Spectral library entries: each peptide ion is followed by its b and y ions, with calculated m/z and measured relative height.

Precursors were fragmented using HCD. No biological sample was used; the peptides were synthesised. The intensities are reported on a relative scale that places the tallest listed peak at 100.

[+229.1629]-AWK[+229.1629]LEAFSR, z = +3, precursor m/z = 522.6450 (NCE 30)
175.119[57] y1
262.151[4] y2
301.207[24] b1
409.219[4] y3
422.776[26] b3²⁺
479.318[23] b4²⁺
480.257[44] y4
487.287[9] b2
540.324[14] y7²⁺
543.839[100] b5²⁺
579.358[85] b6²⁺
609.299[9] y5
633.364[44] y8²⁺
652.892[65] b7²⁺
696.408[72] b8²⁺
722.383[10] y6

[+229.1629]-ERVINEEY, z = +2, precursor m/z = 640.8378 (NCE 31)
182.081[24] y1
359.213[5] b1
364.237[5] b4²⁺
421.258[9] b5²⁺
485.780[53] b6²⁺
515.314[5] b2
550.301[100] b7²⁺
614.382[3] b3
727.466[5] b4
841.509[10] b5
922.463[8] y7
970.552[13] b6
1099.594[17] b7

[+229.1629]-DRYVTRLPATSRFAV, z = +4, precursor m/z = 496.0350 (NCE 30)
118.086[33] y1
189.123[17] y2
251.153[78] b2²⁺
332.684[7] b3²⁺
340.690[5] y6²⁺
340.864[68] b6³⁺
345.197[60] b1
378.559[17] b7³⁺
382.219[7] b4²⁺
410.910[5] b8³⁺
424.735[13] y8²⁺
432.742[7] b5²⁺
434.589[13] b9³⁺
468.272[20] b10³⁺
481.277[48] y9²⁺
497.282[22] b11³⁺
510.793[13] b6²⁺
546.314[100] y14³⁺
549.316[7] b12³⁺
559.327[90] y10²⁺
579.325[40] y5
609.851[47] y11²⁺
659.385[32] y12²⁺
680.373[63] y6
740.917[42] y13²⁺
751.410[20] y7
848.462[28] y8

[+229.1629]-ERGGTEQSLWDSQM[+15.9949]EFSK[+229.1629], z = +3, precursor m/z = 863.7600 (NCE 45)
258.161[3] b2²⁺
359.213[20] b1
365.706[6] b5²⁺
376.276[86] y1
430.227[47] b6²⁺
463.308[100] y2
494.256[53] b7²⁺
515.314[7] b2
537.773[57] b8²⁺
572.335[5] b3
594.315[15] b9²⁺
610.376[74] y3
629.357[3] b4
687.354[7] b10²⁺
730.405[7] b5
739.419[39] y4
744.868[31] b11²⁺
788.384[6] b12²⁺
859.447[46] b6
886.454[3] y5
987.506[19] b7
1014.513[4] y6
1074.538[33] b8
1187.622[13] b9
1373.701[4] b10
1488.728[11] b11

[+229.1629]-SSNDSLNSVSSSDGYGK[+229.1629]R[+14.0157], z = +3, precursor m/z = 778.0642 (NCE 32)
189.135[13] y1
302.211[2] y3²⁺
317.202[6] b1
404.234[3] b2
412.253[100] y5²⁺
469.766[4] y6²⁺
513.282[2] y7²⁺
600.315[6] y9²⁺
633.304[24] b4
649.849[3] y10²⁺
693.365[5] y11²⁺
720.336[11] b5
750.386[8] y12²⁺
823.499[7] y5
833.420[10] b6
850.444[23] y14²⁺
907.958[2] y15²⁺
938.526[4] y6
947.463[6] b7
1025.558[2] y7
1034.495[7] b8
1072.529[5] b17²⁺
1112.590[3] y8
1133.564[4] b9
1199.622[10] y9
1509.687[15] b13